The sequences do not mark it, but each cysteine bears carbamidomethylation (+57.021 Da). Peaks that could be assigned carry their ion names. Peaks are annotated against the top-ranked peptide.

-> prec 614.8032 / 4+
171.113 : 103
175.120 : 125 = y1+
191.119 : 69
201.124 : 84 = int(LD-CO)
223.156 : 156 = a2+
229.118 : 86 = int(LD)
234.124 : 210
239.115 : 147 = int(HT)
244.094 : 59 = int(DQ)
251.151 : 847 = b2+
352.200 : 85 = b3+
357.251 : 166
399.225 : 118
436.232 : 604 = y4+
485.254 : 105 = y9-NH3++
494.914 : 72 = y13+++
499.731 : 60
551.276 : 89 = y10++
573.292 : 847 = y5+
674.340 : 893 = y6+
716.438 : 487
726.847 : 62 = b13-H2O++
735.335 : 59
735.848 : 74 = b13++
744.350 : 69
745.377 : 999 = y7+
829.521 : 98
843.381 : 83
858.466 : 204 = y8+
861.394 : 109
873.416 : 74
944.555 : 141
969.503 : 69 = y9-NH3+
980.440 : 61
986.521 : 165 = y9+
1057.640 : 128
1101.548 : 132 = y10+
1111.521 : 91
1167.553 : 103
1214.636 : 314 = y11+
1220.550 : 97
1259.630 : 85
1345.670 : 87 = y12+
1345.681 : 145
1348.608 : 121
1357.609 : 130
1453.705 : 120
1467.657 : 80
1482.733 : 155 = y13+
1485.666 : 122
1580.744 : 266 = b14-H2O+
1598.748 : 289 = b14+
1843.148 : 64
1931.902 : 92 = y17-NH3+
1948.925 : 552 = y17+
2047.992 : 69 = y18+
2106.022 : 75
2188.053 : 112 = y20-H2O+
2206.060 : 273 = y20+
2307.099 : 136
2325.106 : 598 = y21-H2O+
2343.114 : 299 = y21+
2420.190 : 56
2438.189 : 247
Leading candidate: IHTGVGFFDHMLDQIATHGGFR [99%]
Formula: C111H162N32O30S | Theoretical neutral mass: 2455.1855 Da | Mass error: -0.7 ppm | Bond coverage: 16 of 21 | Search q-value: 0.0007 | Order taken from the database: G6-D9, G19-F21

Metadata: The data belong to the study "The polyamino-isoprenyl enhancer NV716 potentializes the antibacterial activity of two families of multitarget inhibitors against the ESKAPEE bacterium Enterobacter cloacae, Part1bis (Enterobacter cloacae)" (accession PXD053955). The sample derives from Enterobacter cloacae. Recorded for this sample: strain: ATCC 23355; material: cell lysate; extract: streptavidin enrichment of click-labelled proteins. For digestion, trypsin was used. Note that the instrument was Q Exactive Plus. Note that fragments of known charge are reported as if singly charged.